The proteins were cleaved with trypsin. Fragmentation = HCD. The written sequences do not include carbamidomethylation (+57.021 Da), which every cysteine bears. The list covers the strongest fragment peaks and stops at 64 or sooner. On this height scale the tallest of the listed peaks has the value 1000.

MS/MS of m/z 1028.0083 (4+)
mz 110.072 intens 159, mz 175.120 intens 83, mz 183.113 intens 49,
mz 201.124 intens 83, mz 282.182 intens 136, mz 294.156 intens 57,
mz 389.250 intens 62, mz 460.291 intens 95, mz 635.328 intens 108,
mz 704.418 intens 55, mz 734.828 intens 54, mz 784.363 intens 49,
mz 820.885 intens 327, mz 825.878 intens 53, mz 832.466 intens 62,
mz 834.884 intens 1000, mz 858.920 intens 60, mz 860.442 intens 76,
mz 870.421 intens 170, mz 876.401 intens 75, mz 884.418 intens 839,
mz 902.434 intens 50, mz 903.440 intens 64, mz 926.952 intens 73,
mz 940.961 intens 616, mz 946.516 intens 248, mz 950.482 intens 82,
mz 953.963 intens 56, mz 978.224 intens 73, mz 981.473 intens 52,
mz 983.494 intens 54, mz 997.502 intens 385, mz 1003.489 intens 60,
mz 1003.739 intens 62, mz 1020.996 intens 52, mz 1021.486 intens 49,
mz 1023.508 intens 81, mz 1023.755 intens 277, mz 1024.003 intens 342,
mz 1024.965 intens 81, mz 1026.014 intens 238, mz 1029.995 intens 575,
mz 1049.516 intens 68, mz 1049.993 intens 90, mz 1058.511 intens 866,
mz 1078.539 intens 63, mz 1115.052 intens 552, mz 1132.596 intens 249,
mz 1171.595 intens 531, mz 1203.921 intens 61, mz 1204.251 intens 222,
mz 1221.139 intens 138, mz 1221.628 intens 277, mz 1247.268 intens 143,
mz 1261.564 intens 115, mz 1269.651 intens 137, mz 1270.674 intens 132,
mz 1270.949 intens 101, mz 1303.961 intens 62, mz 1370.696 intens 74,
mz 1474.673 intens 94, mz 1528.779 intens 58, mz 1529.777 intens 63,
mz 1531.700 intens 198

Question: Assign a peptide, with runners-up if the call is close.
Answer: VTVAESSSDGRGDNVGHVIIGPSASGMGTTHWNQMLATLR (prob. 0.99)

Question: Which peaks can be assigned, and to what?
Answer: b_17^2 = 834.884, y_20^2 = 1058.511, b_18^2 = 884.418, b_19^2 = 940.961, y_19^2 = 1029.995, y_21^2 = 1115.052, y_22^2 = 1171.595, b_20^2 = 997.502, precursor-NH3^4 M+1 = 1024.003, precursor-NH3^4 = 1023.755, y_9 = 1132.596, y_8 = 946.516, b_21^2 = 1026.014, y_35^3 M+1 = 1204.251, b_16 = 1531.700, imm(H) = 110.072, y_23^2 = 1221.139, y_10 = 1269.651, b_3-H2O = 282.182, b_13 = 1261.564, y_10^2 = 635.328, y_4 = 460.291, b_15 = 1474.673, y_20-NH3^2 = 1049.993, b_2 = 201.124, y_1 = 175.120, precursor-H2O^4 = 1023.508, b_9 = 876.401, y_11 = 1370.696, y_20-H2O^2 = 1049.516, y_31^3 = 1078.539, y_13 M+1 = 1529.777, y_3 = 389.250, y_7 = 832.466, y_35^3 = 1203.921, y_15^2 = 858.920, y_13 = 1528.779, int(VGH) = 294.156, y_6 = 704.418, b_17-H2O^2 = 825.878, y_18^2 = 981.473, y_19-H2O^2 = 1020.996, y_16^2 = 902.434, y_19-NH3^2 = 1021.486, b_2-H2O = 183.113

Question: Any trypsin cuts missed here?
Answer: 1 altogether: after R11.

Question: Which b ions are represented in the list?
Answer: b2, b9, b13, b15, b16, b17, b18, b19, b20 and b21.

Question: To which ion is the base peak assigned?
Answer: The ion b_17^2 accounts for m/z 834.884: the first 17 residues (VTVAESSSDGRGDNVGH), charge 2+.